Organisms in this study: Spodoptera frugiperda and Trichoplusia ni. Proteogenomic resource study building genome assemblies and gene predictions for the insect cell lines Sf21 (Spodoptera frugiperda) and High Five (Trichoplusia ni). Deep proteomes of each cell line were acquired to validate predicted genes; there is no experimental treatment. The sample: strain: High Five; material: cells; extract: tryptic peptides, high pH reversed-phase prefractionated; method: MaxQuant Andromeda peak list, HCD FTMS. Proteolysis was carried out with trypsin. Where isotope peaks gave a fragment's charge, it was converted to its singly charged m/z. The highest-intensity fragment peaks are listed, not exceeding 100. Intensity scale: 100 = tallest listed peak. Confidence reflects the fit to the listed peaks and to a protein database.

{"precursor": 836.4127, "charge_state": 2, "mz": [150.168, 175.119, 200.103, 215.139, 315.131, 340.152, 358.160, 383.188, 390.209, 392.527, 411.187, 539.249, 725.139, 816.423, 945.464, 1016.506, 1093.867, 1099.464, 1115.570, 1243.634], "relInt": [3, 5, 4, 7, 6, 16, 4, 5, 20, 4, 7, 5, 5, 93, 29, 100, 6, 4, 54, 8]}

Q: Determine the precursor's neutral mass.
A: A neutral mass of 1670.811 Da follows from (m/z − 1.00728) × 2.

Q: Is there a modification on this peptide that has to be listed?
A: No, there is none to report.

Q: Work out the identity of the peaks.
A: 175.119 y1; 200.103 internal AQ; 215.139 a2; 315.131 internal DAQ; 340.152 b3-H2O; 358.160 b3; 390.209 y3; 411.187 b4-H2O; 539.249 b5-H2O; 816.423 y7; 945.464 y8; 1016.506 y9; 1115.570 y10; 1243.634 y11

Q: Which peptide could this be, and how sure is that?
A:
#1 ELDAQVAEPITDSQR - 0.99

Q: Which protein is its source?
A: Synaptosomal-associated protein 29 (LOC113503064, A0A7E5WKM0, Trichoplusia ni), residues 189 to 203.

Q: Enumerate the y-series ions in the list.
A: y1, y3, y7, y8, y9, y10 and y11.

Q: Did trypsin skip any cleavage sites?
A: It has none.

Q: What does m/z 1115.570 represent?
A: The peak at m/z 1115.570 is the ion y10, which here means the last 10 residues (VAEPITDSQR), charge 1+.